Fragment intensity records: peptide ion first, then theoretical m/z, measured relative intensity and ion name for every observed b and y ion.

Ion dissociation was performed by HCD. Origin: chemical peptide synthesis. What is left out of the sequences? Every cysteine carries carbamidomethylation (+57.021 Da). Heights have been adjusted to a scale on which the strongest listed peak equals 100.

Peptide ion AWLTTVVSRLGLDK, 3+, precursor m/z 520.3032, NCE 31
147.113;9.8 y1,258.124;48.0 b2,262.140;4.3 y2,371.208;2.5 b3,432.245;3.7 y4,444.269;3.0 y8 2+,493.803;8.3 y9 2+,544.327;25.1 y10 2+,
545.329;3.1 y5,594.851;59.6 y11 2+,651.393;100.0 y12 2+,744.433;4.2 y13 2+,788.462;9.0 y7,887.531;10.8 y8,986.599;5.9 y9,1087.647;6.0 y10,
1188.695;1.8 y11

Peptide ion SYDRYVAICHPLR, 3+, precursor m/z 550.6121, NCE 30
175.119;27.6 y1,251.103;5.8 b2,261.661;18.9 y4 2+,288.203;7.1 y2,341.676;16.7 y5 2+,385.256;100.0 y3,398.218;5.6 y6 2+,428.203;8.0 b7 2+,
433.737;8.9 y7 2+,484.745;3.8 b8 2+,522.231;6.7 b4,522.315;59.8 y4,633.290;12.3 b10 2+,642.853;4.9 y10 2+,682.345;56.8 y5,685.294;11.9 b5,
700.367;17.4 y11 2+,781.898;5.0 y12 2+,784.362;15.5 b6,795.429;14.8 y6,855.400;58.3 b7,866.466;12.7 y7,968.484;33.5 b8,1128.514;20.7 b9

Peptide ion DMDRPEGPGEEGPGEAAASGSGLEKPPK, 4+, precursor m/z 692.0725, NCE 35
147.113;13.5 y1,171.113;5.6 y3 2+,244.166;32.0 y2,247.075;5.7 b2,341.218;100.0 y3,384.734;3.8 y7 2+,401.163;4.1 b7 2+,428.250;8.4 y8 2+,
456.761;3.3 y9 2+,469.313;15.7 y4,478.201;7.2 b9 2+,499.263;7.3 y16 3+,500.277;12.8 y10 2+,518.203;15.1 b4,535.796;9.0 y11 2+,542.722;4.4 b10 2+,
571.314;7.1 y12 2+,598.356;10.7 y5,606.833;9.1 y13 2+,699.865;6.3 y15 2+,744.298;25.1 b6,748.391;22.1 y16 2+,768.461;7.6 y7,776.902;9.8 y17 2+,
801.320;35.2 b7,855.493;5.7 y8,912.515;16.1 y9,955.394;14.5 b9,999.547;21.3 y10,1070.584;18.3 y11,1084.436;13.2 b10,1141.621;10.9 y12,
1212.658;7.9 y13,1213.479;5.3 b11,1270.500;7.5 b12

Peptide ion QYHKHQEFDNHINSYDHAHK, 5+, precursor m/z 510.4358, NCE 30
147.113;50.9 y1,246.638;67.1 y4 2+,284.172;34.3 y2,347.675;10.2 b5 2+,355.209;51.3 y3,407.863;28.2 y10 3+,429.188;44.8 b3,429.199;44.8 y7 2+,
445.878;89.7 y11 3+,484.220;17.0 y12 3+,486.220;100.0 y8 2+,492.268;39.5 y4,542.762;57.4 y9 2+,576.257;10.5 y14 3+,607.273;65.2 b9 2+,664.294;25.2 b10 2+,
664.630;11.0 y16 3+,725.827;16.5 y12 2+,732.824;14.8 b11 2+,770.358;25.5 y6,799.361;10.5 y13 2+,857.390;26.4 y7,971.433;22.7 y8,971.435;22.7 b15 2+

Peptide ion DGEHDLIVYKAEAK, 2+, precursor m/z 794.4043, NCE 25
147.113;12.9 y1,218.150;28.6 y2,347.193;9.3 y3,418.230;26.0 y4,439.157;31.2 b4,546.325;13.5 y5,554.184;39.2 b5,621.312;8.7 b11 2+,
643.859;73.8 y11 2+,667.268;44.2 b6,685.833;18.8 b12 2+,708.380;7.8 y12 2+,709.388;27.7 y6,721.352;21.1 b13 2+,736.891;100.0 y13 2+,780.352;53.7 b7,
808.456;45.9 y7,879.421;36.2 b8,921.540;34.6 y8,1034.625;26.5 y9,1042.484;18.5 b9,1149.651;32.3 y10,1170.579;6.7 b10,1241.616;3.2 b11,
1286.710;2.6 y11,1370.659;22.7 b12,1441.696;5.8 b13

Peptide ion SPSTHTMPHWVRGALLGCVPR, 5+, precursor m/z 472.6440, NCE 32
136.589;5.3 y2 2+,175.119;31.5 y1,185.092;11.3 b2,186.124;3.0 y3 2+,266.139;3.4 y4 2+,272.172;100.0 y2,294.650;2.0 y5 2+,371.240;30.0 y3,
488.719;3.5 b9 2+,492.238;5.8 b13 3+,507.614;2.0 y13 3+,515.917;14.1 b14 3+,531.271;22.5 y4,539.965;6.0 y14 3+,549.814;2.6 y10 2+,553.612;19.8 b15 3+,
588.292;44.7 y5,591.307;4.8 b16 3+,599.348;5.9 y11 2+,610.314;12.6 b17 3+,663.014;3.1 y17 3+,692.388;19.1 y12 2+,701.376;4.9 y6,725.707;1.8 y19 3+,
742.319;4.0 b7,760.917;5.3 y13 2+,773.373;20.7 b14 2+,809.443;12.5 y14 2+,829.915;17.1 b15 2+,874.964;3.2 y15 2+,886.457;3.5 b16 2+,914.967;4.8 b17 2+,
925.487;2.4 y16 2+

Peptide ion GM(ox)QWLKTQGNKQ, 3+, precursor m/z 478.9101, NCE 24
147.076;17.7 y1,195.111;0.5 y3 2+,205.064;50.3 b2,275.171;3.5 y2,287.651;1.8 y5 2+,333.123;17.1 b3,338.175;7.7 y6 2+,380.694;1.4 b6 2+,
389.214;1.5 y3,402.222;38.4 y7 2+,431.218;3.3 b7 2+,446.236;40.0 y4,458.764;52.3 y8 2+,495.247;2.4 b8 2+,519.202;8.1 b4,551.804;70.8 y9 2+,
574.294;3.8 y5,615.833;100.0 y10 2+,632.286;6.6 b5,644.827;0.8 b11 2+,675.342;8.9 y6,689.351;0.4 y11 2+,760.381;1.0 b6,803.437;2.9 y7,
861.429;1.0 b7,916.521;2.1 y8

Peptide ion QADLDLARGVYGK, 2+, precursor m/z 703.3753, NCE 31
147.113;45.2 y1,200.103;37.3 b2,204.134;100.0 y2,315.130;42.0 b3,367.198;87.7 y3,428.214;7.1 b4,432.259;25.5 y8 2+,466.266;2.1 y4,
489.772;7.7 y9 2+,520.280;2.6 b10 2+,523.287;20.0 y5,543.241;13.3 b5,546.314;51.9 y10 2+,603.828;31.3 y11 2+,630.323;26.9 b12 2+,639.346;27.5 y12 2+,
679.389;22.7 y6,750.426;51.5 y7,863.510;78.1 y8,883.463;11.6 b8,978.537;83.1 y9,1039.553;37.3 b10,1091.621;46.2 y10,1202.616;27.5 b11,
1206.648;78.7 y11,1259.638;13.6 b12,1277.685;30.2 y12

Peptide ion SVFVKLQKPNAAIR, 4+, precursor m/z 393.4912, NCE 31
175.119;23.3 y1,187.108;20.8 b2,257.161;4.6 y7 3+,288.203;6.2 y2,321.190;17.6 y6 2+,359.240;9.9 y3,380.240;42.0 y10 3+,385.238;19.1 y7 2+,
413.263;16.3 y11 3+,430.277;11.8 y4,449.267;10.7 y8 2+,462.286;40.6 y12 3+,495.308;3.1 y13 3+,505.809;47.7 y9 2+,544.320;14.4 y5,561.340;12.5 b5,
569.856;100.0 y10 2+,619.391;14.7 y11 2+,641.373;95.8 y6,642.377;28.7 b12 2+,692.925;1.4 y12 2+,769.468;21.4 y7,897.526;13.1 y8,1010.611;5.6 y9

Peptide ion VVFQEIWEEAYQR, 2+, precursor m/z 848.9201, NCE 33
175.119;16.9 y1,199.144;42.7 b2,303.178;10.3 y2,346.213;8.2 b3,466.241;15.2 y3,474.271;5.4 b4,537.278;27.1 y4,603.314;15.5 b5,
666.321;29.4 y5,716.398;3.3 b6,795.363;42.0 y6,902.477;1.1 b7,981.442;100.0 y7,1031.520;1.1 b8,1094.526;49.0 y8,1223.569;47.3 y9,
1351.628;16.5 y10,1498.696;18.7 y11

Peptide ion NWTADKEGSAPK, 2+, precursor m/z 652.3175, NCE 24
147.113;6.7 y1,244.166;46.9 y2,301.130;68.3 b2,402.177;8.5 b3,502.256;36.4 y10 2+,588.241;10.0 b5,595.296;31.4 y11 2+,716.394;12.1 y7,
831.421;23.7 y8,902.458;47.3 y9,1003.505;100.0 y10,1060.469;39.2 b10